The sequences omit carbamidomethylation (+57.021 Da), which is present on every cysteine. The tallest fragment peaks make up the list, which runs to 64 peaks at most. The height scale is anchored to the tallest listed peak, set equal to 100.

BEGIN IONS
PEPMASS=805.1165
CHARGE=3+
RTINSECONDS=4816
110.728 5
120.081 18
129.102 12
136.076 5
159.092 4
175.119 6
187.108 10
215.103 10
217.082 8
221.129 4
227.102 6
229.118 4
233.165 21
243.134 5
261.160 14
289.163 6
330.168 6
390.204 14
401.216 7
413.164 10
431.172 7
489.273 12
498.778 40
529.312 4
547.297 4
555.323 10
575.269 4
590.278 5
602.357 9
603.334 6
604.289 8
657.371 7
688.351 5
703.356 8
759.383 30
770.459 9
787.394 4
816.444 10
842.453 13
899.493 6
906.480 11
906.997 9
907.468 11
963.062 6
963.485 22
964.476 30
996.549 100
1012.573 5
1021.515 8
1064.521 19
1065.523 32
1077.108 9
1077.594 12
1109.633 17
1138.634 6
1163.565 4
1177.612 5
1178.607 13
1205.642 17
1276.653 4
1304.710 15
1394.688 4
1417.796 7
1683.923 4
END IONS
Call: FLEVIKPFCAVLPEIQKPER
Match confidence: 0.99
Modifications: only the fixed ones | Calculated monoisotopic mass: 2412.3239 Da | Explained intensity: 52% | Backbone bonds with an ion: 14 of 19 | Observed mass: 2412.328 Da | Residues the ladder does not order: F1-L2, P7-A10, P18-E19
Peak annotations: [(175.119, "y1"), (401.216, "y3"), (529.312, "y4"), (657.371, "y5"), (770.459, "y6"), (899.493, "y7"), (996.549, "y8"), (498.778, "y8^2"), (1109.633, "y9"), (555.323, "y9^2"), (842.453, "y14^2"), (1012.573, "y17^2"), (1077.108, "y18^2"), (261.160, "b2"), (390.204, "b3"), (489.273, "b4"), (602.357, "b5"), (1205.642, "b10"), (1304.710, "b11"), (1417.796, "b12"), (233.165, "a2"), (227.102, "internal-PE"), (229.118, "internal-EV"), (243.134, "internal-LE"), (575.269, "internal-PFCAV"), (688.351, "internal-PFCAVL"), (120.081, "imm(F)")]

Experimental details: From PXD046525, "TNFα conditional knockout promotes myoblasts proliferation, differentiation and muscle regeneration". The material is from Mus musculus. The proteins had been digested by trypsin. Recorded with HCD fragmentation (instrument: Orbitrap Exploris 480).